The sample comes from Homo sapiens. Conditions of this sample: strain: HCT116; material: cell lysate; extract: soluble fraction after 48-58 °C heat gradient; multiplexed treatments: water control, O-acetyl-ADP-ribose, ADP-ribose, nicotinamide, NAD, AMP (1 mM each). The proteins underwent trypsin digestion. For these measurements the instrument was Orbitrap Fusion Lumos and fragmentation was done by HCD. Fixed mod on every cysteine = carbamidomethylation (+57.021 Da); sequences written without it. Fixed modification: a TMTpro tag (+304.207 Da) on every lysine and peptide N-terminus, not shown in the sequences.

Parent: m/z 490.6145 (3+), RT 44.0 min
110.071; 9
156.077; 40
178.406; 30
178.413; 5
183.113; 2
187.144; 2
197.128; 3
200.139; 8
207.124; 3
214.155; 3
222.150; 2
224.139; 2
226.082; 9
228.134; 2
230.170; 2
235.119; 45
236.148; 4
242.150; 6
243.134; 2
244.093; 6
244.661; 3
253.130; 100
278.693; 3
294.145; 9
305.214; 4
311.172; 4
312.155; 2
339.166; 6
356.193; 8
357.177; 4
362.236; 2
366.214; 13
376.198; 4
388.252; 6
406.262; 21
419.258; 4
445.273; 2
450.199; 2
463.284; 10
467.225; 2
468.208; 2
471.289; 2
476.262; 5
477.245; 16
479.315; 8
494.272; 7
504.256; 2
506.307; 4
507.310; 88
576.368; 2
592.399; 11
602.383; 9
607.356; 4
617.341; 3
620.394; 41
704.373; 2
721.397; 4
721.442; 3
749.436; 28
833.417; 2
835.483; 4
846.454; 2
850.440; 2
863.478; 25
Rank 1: TTIENIQLPH
Probability: 99%
Next best: nothing close
Calculated mass: 1468.8210 Da
Precursor error: +0.4 ppm
Matched intensity: 81%
From protein: DNA replication licensing factor MCM4 (MCM4, P33991)
Observed mass: 1468.822 Da
Termini: one end was not made by the enzyme
Ions assigned: imm. H = 110.071; y1 = 156.077; internal-NI-CO = 200.139; internal-IQ-CO = 214.155; internal-EN-H2O = 226.082; internal-NI = 228.134; y2-H2O = 235.119; internal-IQ = 242.150; internal-IE = 243.134; internal-EN = 244.093; y2 = 253.130; tag ion = 305.214; internal-IEN-H2O = 339.166; internal-NIQ = 356.193; internal-IEN = 357.177; y3 = 366.214; b1 = 406.262; y4-H2O = 476.262; y4-NH3 = 477.245; a2 = 479.315; y4 = 494.272; b2 = 507.310; a3 = 592.399; b3-H2O = 602.383; y5 = 607.356; b3 = 620.394; y6-NH3 = 704.373; y6 = 721.397; a4 = 721.442; b4 = 749.436; y7-NH3 = 833.417; a5 = 835.483; b5-NH3 = 846.454; y7 = 850.440; b5 = 863.478